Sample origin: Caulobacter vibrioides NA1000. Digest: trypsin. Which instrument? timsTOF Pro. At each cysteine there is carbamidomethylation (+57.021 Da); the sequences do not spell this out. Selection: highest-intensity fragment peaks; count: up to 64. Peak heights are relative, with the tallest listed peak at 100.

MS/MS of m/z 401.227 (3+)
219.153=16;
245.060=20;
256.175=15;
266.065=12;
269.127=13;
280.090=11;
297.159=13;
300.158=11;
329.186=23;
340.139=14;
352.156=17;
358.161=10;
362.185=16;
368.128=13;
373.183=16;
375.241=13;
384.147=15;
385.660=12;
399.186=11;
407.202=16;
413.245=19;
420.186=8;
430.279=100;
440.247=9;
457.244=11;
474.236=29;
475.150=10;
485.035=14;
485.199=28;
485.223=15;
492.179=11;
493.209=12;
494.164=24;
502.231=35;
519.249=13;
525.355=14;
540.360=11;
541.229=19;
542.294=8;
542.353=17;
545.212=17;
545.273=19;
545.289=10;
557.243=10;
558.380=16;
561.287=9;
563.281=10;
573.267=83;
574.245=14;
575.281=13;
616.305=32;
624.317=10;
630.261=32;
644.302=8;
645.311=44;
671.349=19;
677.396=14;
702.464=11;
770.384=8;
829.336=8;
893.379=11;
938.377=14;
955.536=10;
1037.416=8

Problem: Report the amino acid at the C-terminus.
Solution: R = arginine.

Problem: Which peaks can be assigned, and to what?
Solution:
430.279  y4
558.380  y5
373.183  b3
502.231  b4
573.267  b5
644.302  b6
413.245  y4-NH3
542.294  y10-NH3++
485.199  b4-NH3
474.236  a4
545.273  a5
616.305  a6

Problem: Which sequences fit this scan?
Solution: TDREAAKGVVR
Match probability: 99%
Alternative assignments: n/a

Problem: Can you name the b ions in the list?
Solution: b3, b4, b5 and b6.

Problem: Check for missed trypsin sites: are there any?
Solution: No cut occurred after R3 and K7, so the count is 2.